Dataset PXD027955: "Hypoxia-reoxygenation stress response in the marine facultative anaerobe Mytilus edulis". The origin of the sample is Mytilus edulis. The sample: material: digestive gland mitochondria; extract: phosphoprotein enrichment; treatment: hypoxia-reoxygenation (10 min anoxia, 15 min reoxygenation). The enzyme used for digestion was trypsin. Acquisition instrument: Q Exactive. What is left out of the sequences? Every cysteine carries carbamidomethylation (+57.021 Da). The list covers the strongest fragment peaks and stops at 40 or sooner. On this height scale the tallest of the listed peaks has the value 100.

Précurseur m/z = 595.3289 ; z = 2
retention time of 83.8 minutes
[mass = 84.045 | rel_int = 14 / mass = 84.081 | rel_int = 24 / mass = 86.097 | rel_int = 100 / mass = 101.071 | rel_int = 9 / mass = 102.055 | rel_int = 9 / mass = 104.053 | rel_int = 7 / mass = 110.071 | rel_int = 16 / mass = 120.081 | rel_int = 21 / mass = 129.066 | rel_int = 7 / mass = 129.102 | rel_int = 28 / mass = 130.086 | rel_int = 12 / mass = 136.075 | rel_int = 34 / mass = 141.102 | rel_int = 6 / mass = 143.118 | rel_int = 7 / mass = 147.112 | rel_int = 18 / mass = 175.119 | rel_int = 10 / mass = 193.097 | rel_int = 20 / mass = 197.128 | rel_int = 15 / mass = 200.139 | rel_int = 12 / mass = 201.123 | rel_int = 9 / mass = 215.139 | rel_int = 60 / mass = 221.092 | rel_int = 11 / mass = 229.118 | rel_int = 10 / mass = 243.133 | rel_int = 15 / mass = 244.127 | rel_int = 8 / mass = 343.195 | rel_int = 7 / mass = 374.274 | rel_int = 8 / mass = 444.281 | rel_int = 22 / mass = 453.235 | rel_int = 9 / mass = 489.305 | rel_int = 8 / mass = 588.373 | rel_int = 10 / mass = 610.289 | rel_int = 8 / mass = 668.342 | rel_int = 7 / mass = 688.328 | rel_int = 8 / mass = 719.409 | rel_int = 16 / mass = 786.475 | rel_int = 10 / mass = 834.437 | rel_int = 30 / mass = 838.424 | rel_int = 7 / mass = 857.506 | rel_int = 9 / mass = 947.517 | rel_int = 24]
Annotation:
mz,ion
84.045,imm(E-H2O)
84.081,imm(K-NH3)
86.097,imm(L/I)
102.055,a1
104.053,imm(M)
129.102,y1-H2O
130.086,y1-NH3
147.112,y1
201.123,int(LD-CO)
215.139,a2
229.118,int(LD)
243.133,b2
244.127,int(DK)
343.195,int(VDK)
374.274,y3
453.235,b4-H2O
489.305,y4
588.373,y5
719.409,y6
834.437,y7
947.517,y8
Peptide: EILDMVDKVK
How sure: almost certain, 99%
Not ruled out: nothing close
Mods: none | Elemental formula: C52H92N12O17S | Calculated mass: 1188.6424 Da | Precursor mass error: +0.7 ppm | Backbone bonds with an ion: 7 of 9 | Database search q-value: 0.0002 | Source protein: TLN (MEDL_3170, A0A8S3PY79) | Stretches of unproven order: E1-I2, K8-V9